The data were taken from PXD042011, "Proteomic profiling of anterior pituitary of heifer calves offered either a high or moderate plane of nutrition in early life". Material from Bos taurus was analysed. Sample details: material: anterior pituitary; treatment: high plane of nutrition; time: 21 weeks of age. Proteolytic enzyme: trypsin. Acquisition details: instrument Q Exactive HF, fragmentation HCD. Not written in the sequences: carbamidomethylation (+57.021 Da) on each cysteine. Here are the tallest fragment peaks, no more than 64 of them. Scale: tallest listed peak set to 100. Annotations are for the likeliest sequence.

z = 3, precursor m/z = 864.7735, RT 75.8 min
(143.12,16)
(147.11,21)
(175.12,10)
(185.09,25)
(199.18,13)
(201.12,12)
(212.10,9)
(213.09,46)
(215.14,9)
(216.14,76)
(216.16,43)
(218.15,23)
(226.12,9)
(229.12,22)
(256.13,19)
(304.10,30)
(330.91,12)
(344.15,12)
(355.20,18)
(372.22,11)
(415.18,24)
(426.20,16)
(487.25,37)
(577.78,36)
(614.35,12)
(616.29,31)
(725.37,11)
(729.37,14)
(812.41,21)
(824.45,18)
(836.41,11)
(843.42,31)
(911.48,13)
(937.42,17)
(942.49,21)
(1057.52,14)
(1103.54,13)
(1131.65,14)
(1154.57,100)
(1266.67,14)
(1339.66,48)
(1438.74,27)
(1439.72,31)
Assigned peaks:
147.11	y1
218.15	y2
487.25	y5
616.29	y6
729.37	y7
843.42	y8
942.49	y9
1057.52	y10
1154.57	y11
577.78	y11²⁺
415.18	b4
1339.66	b13
1438.74	b14
201.12	y2-NH3
185.09	int PD-CO
213.09	int PD
229.12	int DI
344.15	int DID
355.20	int ISGP
426.20	int PDVN
Possible sequences:
* ADIDISGPKVDIDVPDVNIEGPDAK (confidence 0.90)
Modifications: none
Chemical formula: C112H182N28O42
Precursor mass error: +0.8 ppm
Intensity explained: 57%
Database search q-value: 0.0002
Precursor neutral mass: 2591.299 Da
Stretches of unproven order: A1-D4, I5-D13, G21-D23